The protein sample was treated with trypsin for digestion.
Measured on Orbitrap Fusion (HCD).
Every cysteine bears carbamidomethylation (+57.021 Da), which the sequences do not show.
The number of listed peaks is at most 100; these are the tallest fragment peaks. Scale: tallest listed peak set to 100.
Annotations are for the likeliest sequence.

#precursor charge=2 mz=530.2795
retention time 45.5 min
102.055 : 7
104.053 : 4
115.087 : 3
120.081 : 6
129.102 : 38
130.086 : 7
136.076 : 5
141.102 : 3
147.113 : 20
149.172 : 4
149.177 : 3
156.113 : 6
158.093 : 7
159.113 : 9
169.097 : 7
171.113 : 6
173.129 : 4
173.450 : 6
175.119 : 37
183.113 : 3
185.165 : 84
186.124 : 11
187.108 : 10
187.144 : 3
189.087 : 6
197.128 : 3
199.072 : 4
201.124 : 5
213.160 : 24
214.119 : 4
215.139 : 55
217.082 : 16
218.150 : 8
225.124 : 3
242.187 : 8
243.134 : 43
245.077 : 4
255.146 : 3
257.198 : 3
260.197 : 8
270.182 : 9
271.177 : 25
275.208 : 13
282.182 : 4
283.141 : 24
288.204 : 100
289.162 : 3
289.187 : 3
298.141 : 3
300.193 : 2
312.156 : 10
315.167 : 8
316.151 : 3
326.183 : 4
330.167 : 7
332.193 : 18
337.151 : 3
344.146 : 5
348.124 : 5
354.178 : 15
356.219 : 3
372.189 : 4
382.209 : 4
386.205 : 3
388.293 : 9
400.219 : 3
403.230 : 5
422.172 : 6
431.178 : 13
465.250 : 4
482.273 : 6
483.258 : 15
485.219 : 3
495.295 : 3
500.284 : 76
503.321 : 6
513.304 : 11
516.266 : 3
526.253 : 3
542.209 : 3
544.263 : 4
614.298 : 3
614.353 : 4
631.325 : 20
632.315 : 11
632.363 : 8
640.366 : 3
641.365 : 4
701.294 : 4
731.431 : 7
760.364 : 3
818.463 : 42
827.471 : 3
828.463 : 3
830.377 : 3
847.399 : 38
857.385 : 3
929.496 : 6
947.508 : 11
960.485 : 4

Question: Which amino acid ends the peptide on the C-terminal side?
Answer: Residue: lysine (K).

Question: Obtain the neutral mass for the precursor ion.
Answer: In daltons, 1058.544, from (m/z − 1.00728) × 2.

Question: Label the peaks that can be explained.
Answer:
a2 185.165
y5 500.284
y8 847.399
y1-H2O 129.102
int(PAN) 283.141
b2 213.160
y1 147.113
y6 631.325
y3 332.193
int(PANA) 354.178
y5-NH3 483.258
y3-NH3 315.167
y2 218.150
y1-NH3 130.086
E immonium 102.055
y2-NH3 201.124
y4 403.230
int(SEM) 348.124
y9 960.485
b3-H2O 282.182
M immonium 104.053
y4-NH3 386.205
y6-NH3 614.298
y7 760.364
y8-NH3 830.377
b3 300.193

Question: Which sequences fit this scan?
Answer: VLSEMPANAK (confidence 0.99)
Another precursor seems to contribute: LESVEDLKK, 2+, precursor 530.80. Ions: b2 243.134, y2 275.208, b3 330.167, y3 388.293, y4 503.321, y5 632.363, y6 731.431, y7 818.463, y8 947.508